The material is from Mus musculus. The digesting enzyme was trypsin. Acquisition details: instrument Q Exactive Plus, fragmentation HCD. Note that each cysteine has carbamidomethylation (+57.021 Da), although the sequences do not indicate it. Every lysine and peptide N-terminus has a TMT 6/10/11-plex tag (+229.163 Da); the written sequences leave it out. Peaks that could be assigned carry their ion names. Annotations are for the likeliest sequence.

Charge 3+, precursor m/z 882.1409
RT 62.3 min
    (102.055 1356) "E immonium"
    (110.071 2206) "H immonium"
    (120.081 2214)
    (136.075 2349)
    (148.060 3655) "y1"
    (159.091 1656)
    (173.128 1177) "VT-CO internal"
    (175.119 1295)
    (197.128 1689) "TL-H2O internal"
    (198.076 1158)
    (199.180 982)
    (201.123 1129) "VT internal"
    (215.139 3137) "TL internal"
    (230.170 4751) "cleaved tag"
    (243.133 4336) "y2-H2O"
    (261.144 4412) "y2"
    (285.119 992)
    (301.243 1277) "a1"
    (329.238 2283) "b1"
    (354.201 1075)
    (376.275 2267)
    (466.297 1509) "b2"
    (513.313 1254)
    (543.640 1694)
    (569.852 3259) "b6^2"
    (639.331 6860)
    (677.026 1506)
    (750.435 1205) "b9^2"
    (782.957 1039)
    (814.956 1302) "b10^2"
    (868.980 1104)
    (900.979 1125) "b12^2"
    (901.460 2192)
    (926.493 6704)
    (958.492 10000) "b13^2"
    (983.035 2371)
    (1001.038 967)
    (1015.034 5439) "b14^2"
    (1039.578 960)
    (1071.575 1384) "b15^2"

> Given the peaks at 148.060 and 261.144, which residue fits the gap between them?
Observed difference: 113.084. Matching residue: leucine or isoleucine (L/I). Residue mass: 113.084.

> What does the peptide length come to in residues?
It contains 19 residues.

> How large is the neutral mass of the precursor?
2643.401 Da, found by subtracting 1.00728 from the m/z and multiplying the difference by 3.

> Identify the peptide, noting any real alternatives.
VHVTKDM(+15.99)TLEGDDLILEIE
Conf.: very strong
Runners-up: none